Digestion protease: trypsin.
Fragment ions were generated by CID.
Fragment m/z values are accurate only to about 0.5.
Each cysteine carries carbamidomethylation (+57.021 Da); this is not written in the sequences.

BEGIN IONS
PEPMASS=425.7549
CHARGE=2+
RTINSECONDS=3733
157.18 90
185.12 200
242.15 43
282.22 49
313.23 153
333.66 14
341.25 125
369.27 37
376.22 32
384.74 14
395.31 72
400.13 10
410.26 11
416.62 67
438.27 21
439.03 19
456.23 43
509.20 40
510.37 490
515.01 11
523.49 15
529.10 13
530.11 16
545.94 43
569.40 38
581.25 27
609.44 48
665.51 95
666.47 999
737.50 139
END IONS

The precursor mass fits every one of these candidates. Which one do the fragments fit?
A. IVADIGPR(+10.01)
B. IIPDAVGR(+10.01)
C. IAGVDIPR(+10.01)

Final answer: C, IAGVDIPR(+10.01).

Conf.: 99%
Fragment annotation:
y2: 282.22
y3: 395.31
y4: 510.37
y5: 609.44
y6: 666.47
y7: 737.50
y7(2+): 369.27
b3: 242.15
b4: 341.25
b5: 456.23
b6: 569.40
b5-H2O: 438.27
a2: 157.18
a4: 313.23
y1 or b2: 185.12